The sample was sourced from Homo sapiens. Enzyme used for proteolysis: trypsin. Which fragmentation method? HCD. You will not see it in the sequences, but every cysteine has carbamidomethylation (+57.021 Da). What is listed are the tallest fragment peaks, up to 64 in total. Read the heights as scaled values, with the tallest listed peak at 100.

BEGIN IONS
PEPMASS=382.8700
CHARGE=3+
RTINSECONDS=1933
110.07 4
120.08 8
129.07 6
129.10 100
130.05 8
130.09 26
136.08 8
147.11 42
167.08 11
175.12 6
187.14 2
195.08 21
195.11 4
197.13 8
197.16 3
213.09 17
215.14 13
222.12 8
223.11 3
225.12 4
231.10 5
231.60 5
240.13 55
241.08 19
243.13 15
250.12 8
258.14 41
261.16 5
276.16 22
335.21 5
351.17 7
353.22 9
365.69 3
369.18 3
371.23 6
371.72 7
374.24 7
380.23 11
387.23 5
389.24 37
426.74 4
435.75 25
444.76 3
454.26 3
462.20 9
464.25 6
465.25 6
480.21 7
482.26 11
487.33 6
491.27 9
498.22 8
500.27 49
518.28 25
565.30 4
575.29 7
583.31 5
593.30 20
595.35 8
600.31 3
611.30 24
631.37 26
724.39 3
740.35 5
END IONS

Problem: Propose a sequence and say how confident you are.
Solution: EEEKLELQ(deam)K
Estimated confidence: 0.90

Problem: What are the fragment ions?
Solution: 129.10 = y1-H2O+, 130.09 = y1-NH3+, 147.11 = y1+, 215.14 = internal LE-CO, 225.12 = internal LE-H2O, 231.10 = a2+, 241.08 = b2-H2O+, 243.13 = internal LE, 258.14 = y2-H2O+, 276.16 = y2+, 371.23 = y6-H2O++, 371.72 = y6-NH3++, 380.23 = y6++, 389.24 = y3+, 435.75 = y7-H2O++, 444.76 = y7++, 498.22 = b4-H2O+, 500.27 = y4-H2O+, 518.28 = y4+, 611.30 = b5-H2O+, 631.37 = y5+, 740.35 = b6-H2O+

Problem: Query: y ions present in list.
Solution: y1, y2, y3, y4, y5, y6 and y7.